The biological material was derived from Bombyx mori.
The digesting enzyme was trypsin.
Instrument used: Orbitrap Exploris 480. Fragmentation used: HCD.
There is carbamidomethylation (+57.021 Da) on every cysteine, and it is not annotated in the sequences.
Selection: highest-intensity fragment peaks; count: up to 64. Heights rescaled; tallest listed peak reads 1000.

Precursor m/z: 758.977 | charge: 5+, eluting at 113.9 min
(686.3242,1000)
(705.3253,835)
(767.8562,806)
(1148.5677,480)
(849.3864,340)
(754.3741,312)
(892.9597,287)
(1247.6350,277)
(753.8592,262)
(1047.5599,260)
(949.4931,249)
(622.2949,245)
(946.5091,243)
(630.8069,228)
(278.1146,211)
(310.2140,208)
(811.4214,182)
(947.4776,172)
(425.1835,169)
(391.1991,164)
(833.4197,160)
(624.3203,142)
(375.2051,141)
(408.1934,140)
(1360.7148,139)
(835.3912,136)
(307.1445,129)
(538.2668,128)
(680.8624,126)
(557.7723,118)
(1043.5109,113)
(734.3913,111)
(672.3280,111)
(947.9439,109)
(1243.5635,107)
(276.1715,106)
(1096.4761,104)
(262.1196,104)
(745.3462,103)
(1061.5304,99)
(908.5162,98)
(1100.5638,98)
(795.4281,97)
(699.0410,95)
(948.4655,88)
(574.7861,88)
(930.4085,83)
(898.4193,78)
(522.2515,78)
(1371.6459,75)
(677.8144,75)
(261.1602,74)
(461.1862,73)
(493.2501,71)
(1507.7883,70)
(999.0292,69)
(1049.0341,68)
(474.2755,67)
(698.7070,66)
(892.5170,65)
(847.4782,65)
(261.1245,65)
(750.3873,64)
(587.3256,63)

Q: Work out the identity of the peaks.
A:
307.1445,y2 +CK
408.1934,y3 +T
705.3253,y6 +PAE
833.4197,y7 +K
946.5091,y8 +L
1061.5304,y9 +D
1148.5677,y10 +S
574.7861,y10++
1247.6350,y11 +V
624.3203,y11++
1360.7148,y12 +L
680.8624,y12++
1507.7883,y13 +F
811.4214,y14++ +N
892.9597,y15++ +Y
949.4931,y16++ +I
999.0292,y17++ +V
1047.5599,y18++ +P
698.7070,y18+++
276.1715,b2 +FK
391.1991,b3 +D
930.4085,b7
1043.5109,b8 +L
522.2515,b8++
557.7723,b9++ +A
622.2949,b10++ +E
1371.6459,b11 +Q
686.3242,b11++
767.8562,b12++ +Y
849.3864,b13++ +Y
677.8144,b11-NH3++
948.4655,prec++++
261.1245,internal YP
261.1602,internal FL
262.1196,internal NF
278.1146,internal YN
310.2140,internal PVI
375.2051,internal NFL
425.1835,internal YNF
474.2755,internal NFLV
538.2668,internal IYNF
734.3913,internal PVIYNF
699.0410,y18+++ 13C

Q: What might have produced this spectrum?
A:
  FKDECLHLAEQYYPVIYNFLVSDLKPAETCK (99%)

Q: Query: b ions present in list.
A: b2, b3, b7, b8, b9, b10, b11, b12 and b13.

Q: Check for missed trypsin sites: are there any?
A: 1 missed: after K2.

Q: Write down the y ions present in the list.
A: y2, y3, y6, y7, y8, y9, y10, y11, y12, y13, y14, y15, y16, y17 and y18.